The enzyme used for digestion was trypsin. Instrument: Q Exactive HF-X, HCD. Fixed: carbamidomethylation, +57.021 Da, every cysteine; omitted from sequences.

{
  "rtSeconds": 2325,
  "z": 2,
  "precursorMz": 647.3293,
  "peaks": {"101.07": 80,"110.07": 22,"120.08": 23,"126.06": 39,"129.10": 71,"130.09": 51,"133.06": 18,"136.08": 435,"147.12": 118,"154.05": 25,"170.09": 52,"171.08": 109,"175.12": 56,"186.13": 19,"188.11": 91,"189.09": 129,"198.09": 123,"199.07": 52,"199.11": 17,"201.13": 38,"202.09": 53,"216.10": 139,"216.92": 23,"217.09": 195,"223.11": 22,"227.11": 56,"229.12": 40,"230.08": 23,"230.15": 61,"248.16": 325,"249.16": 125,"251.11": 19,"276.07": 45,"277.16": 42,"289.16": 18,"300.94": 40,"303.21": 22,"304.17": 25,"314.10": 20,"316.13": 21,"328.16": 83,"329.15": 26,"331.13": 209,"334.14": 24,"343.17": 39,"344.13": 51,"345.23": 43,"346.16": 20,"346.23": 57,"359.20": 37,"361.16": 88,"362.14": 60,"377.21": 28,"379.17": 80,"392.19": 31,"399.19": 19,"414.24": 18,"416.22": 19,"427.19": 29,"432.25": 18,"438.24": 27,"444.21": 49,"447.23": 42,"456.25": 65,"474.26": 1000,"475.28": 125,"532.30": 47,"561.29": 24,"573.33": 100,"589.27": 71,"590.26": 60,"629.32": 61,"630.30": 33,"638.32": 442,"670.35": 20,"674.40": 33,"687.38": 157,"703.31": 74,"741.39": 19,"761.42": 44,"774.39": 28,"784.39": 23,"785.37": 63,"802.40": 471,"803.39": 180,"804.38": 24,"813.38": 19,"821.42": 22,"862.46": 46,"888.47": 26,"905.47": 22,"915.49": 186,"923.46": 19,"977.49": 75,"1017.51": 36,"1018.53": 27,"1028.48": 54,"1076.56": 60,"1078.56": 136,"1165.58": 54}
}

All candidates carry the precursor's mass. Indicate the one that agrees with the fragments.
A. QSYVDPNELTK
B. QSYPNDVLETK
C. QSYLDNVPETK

C
Matched b and y ions per candidate: 7 for A, 9 for B and 12 for C.

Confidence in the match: 99%
Labelled peaks: 147.12 (y1+), 248.16 (y2+), 377.21 (y3+), 474.26 (y4+), 573.33 (y5+), 687.38 (y6+), 802.40 (y7+), 915.49 (y8+), 1078.56 (y9+), 1165.58 (y10+), 216.10 (b2+), 379.17 (b3+), 129.10 (y1-H2O+), 130.09 (y1-NH3+), 230.15 (y2-H2O+), 359.20 (y3-H2O+), 456.25 (y4-H2O+), 670.35 (y6-NH3+), 784.39 (y7-H2O+), 785.37 (y7-NH3+), 198.09 (b2-H2O+), 199.07 (b2-NH3+), 361.16 (b3-H2O+), 362.14 (b3-NH3+), 589.27 (b5-H2O+), 590.26 (b5-NH3+), 703.31 (b6-H2O+), 1028.48 (b9-H2O+), 101.07 (a1+), 188.11 (a2+), 638.32 (prec-H2O++), 199.11 (internal-PE-CO), 201.13 (internal-LD-CO), 202.09 (internal-DN-CO), 223.11 (internal-SY-CO), 227.11 (internal-PE), 229.12 (internal-LD), 230.08 (internal-DN), 249.16 (internal-YL-CO), 251.11 (internal-SY), 277.16 (internal-YL), 328.16 (internal-PET), 329.15 (internal-DNV), 392.19 (internal-YLD), 136.08 (Y immonium)
Probable co-eluting peptide: SEVDTSIEEGVK, 2+, precursor 646.82. Ions: 217.09 (b2+), 303.21 (y3+), 432.25 (y4+), 761.42 (y7+), 862.46 (y8+), 977.49 (y9+), 1076.56 (y10+)